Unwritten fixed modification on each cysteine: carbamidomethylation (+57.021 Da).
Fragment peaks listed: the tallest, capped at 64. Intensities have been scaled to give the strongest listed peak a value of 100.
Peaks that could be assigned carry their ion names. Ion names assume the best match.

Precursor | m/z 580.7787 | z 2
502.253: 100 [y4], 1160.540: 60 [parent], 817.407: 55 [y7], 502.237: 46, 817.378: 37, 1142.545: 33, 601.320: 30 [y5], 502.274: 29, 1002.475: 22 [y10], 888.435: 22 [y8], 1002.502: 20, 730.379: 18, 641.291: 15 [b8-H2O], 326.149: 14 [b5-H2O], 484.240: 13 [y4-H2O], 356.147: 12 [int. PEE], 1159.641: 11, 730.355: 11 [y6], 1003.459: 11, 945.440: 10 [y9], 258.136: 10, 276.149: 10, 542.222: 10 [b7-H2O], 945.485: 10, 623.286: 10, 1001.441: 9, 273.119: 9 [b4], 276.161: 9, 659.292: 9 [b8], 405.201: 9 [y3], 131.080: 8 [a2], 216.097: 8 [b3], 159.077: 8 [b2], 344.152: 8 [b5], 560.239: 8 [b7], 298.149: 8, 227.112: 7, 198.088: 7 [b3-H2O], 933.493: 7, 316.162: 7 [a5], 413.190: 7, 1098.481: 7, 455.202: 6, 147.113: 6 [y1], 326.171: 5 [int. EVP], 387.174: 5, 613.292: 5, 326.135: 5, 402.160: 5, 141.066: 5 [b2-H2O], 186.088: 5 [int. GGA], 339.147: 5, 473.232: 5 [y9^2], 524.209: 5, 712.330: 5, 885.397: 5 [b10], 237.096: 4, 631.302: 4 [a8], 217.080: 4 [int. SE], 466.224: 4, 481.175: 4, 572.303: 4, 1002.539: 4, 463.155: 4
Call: GTGGASEVPEEK, 0.99
Modifications: none | Theoretical neutral mass: 1159.5357 Da | Error: +6.2 ppm | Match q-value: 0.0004

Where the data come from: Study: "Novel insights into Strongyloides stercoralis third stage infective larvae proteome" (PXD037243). Origin (species): Strongyloides stercoralis. Experimental condition: material: infective third-stage larvae (iL3); time: 3 days agar plate culture; extract: RapiGest SF in TEAB lysate, tryptic digest. Protease: trypsin. Note that the instrument was TripleTOF 5600.